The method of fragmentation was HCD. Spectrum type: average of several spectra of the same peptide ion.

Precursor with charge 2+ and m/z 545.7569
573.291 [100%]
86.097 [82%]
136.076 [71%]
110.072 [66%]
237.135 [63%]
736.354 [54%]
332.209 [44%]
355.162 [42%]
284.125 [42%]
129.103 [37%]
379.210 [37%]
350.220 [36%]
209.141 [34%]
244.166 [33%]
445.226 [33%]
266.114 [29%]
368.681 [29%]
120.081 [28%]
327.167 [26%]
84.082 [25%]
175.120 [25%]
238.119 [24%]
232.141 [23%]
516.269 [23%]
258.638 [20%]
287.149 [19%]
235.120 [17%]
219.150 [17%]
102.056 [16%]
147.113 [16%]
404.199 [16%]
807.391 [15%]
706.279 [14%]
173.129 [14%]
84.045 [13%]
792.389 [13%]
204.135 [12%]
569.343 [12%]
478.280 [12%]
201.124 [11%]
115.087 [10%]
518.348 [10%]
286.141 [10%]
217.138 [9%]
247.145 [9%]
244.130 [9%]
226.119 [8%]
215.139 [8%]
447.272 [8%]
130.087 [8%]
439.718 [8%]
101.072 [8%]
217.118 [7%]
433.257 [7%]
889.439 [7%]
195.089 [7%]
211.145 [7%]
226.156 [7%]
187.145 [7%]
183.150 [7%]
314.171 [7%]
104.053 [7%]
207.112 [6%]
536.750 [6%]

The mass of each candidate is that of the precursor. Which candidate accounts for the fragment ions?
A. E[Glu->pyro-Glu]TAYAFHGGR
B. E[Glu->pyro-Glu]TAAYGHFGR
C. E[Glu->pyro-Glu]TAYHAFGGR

Option B. The matched b and y ions number 8 for A, 13 for B and 6 for C.

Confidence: secure, 99%
Explained peaks:
a1+ 84.05
H immonium 110.07
F immonium 120.08
Y immonium 136.08
y1+ 175.12
int(GH) 195.09
int(TAA-H2O) 226.12
y2+ 232.14
int(TAA) 244.13
b3-H2O+ 266.11
b3+ 284.13
y5++ 287.15
a4+ 327.17
b4+ 355.16
y6++ 368.68
y3+ 379.21
y7++ 404.20
y8++ 439.72
y4+ 516.27
precursor-H2O++ 536.75
y5+ 573.29
y6+ 736.35
y7+ 807.39